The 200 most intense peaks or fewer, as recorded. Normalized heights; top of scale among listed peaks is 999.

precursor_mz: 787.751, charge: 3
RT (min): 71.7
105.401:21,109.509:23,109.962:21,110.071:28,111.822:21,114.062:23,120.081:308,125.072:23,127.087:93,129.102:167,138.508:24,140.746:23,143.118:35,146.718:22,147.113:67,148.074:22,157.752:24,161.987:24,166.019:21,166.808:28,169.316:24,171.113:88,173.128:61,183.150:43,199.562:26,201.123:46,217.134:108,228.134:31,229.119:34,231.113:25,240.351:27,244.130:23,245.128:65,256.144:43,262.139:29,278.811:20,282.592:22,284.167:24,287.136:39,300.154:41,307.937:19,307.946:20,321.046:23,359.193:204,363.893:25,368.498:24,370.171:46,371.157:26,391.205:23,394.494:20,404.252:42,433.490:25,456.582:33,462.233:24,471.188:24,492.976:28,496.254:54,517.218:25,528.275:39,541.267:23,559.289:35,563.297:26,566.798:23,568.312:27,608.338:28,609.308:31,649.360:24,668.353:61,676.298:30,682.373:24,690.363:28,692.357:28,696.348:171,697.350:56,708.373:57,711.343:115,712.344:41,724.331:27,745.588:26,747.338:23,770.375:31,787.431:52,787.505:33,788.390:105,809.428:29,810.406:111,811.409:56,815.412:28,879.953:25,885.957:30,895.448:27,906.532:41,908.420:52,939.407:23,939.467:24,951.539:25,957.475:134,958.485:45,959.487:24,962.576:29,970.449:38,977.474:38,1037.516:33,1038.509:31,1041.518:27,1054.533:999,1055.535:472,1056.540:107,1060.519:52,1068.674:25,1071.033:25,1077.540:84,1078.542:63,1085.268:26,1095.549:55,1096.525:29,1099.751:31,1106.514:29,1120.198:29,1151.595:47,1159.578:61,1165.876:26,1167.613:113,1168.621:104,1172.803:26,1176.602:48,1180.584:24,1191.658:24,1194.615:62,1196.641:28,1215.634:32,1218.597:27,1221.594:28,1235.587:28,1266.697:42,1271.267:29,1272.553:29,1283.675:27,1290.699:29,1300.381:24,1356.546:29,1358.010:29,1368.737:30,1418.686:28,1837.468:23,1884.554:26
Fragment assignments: 147.113: y1 +K, 262.139: y2 +D, 359.193: y3 +P, 496.254: y4 +H, 711.343: y6 +NT, 810.406: y7 +V, 957.475: y8 +F, 1054.533: y9 +P, 1167.613: y10 +L, 1266.697: y11 +V, 1095.549: b10, 1194.615: b11 +V, 244.130: y2-H2O, 939.467: y8-H2O, 1037.516: y9-NH3, 977.474: b9-NH3, 1077.540: b10-H2O, 1176.602: b11-H2O, 129.102: a1, 173.128: internal TV-CO, 201.123: internal TV, 217.134: internal PF-CO, 245.128: internal PF, 462.233: internal FVNT, 559.289: internal PFVNT, 696.348: internal PFVNTH, 110.071: Imm-H, 120.081: Imm-F, 697.350: internal PFVNTH isotope, 712.344: y6 isotope, 811.409: y7 isotope, 958.485: y8 isotope, 959.487: y8 2nd isotope, 1055.535: y9 isotope, 1056.540: y9 2nd isotope, 1078.542: b10-H2O isotope, 1168.621: y10 isotope
Likeliest peptide: [Carbamyl]-IGFGSFVDKTVLPFVNTHPDK (uncertain, 50%); else IGFGSFVDK[Carbamyl]TVLPFVNTHPDK (uncertain, 45%)

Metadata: Taxonomy: Homo sapiens. Recorded for this sample: clinical group: histologically normal; time: adult; material: CD4+ T cells; extract: SDS-PAGE gel protein fractionation; method: gel fractionation, LTQ Orbitrap Velos; fraction: 35. Cleaved with trypsin. Fragmentation method: HCD.